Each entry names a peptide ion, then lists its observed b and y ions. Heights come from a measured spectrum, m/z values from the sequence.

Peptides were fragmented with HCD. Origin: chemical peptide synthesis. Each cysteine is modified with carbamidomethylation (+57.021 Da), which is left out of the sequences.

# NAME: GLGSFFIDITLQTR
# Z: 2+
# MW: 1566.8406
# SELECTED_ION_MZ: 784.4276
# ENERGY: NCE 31
# M/Z  Abundance  label
171.1128  12  b2
175.1190  6  y1
228.1343  7  b3
276.1666  6  y2
315.1663  8  b4
404.2252  12  y3
462.2347  5  b5
517.3093  12  y4
609.3031  6  b6
618.3569  37  y5
722.3872  1  b7
731.4410  38  y6
837.4141  1  b8
846.4680  100  y7
959.5520  90  y8
1106.6205  84  y9
1253.6888  28  y10
1340.7208  4  y11
1397.7423  12  y12
//

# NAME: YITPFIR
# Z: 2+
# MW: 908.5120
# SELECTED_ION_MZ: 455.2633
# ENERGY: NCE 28
# M/Z  Abundance  label
175.1190  5  y1
266.6657  13  y4(2+)
277.1547  26  b2
288.2030  2  y2
317.1896  9  y5(2+)
378.2024  6  b3
435.2714  6  y3
532.3242  57  y4
633.3719  100  y5
746.4559  10  y6
//

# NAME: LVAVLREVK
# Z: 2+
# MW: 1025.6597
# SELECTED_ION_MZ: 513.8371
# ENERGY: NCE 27
# M/Z  Abundance  label
147.1128  11  y1
213.1598  37  b2
246.1812  21  y2
284.1969  13  b3
372.2423  3  y6(2+)
383.2653  3  b4
391.2502  2  b7(2+)
407.7609  29  y7(2+)
457.2951  21  y8(2+)
531.3250  5  y4
644.4090  18  y5
652.4504  2  b6
743.4774  16  y6
781.4930  27  b7
814.5145  100  y7
880.5615  15  b8
913.5829  7  y8
//

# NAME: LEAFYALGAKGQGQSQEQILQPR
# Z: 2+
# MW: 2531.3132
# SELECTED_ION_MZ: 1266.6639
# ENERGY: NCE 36
# M/Z  Abundance  label
175.1190  17  y1
243.1339  76  b2
272.1717  89  y2
314.1711  98  b3
400.2303  29  y3
461.2395  16  b4
513.3143  34  y4
624.3028  12  b5
626.3984  18  y5
695.3399  11  b6
754.4570  22  y6
798.9263  13  y14(2+)
883.4996  22  y7
955.0161  10  y18(2+)
1011.5582  15  y8
1098.5902  22  y9
1226.6488  16  y10
1283.6703  47  y11
1411.7288  20  y12
1468.7502  100  y13
1596.8452  35  y14
1667.8823  25  y15
1724.9038  55  y16
1837.9879  21  y17
//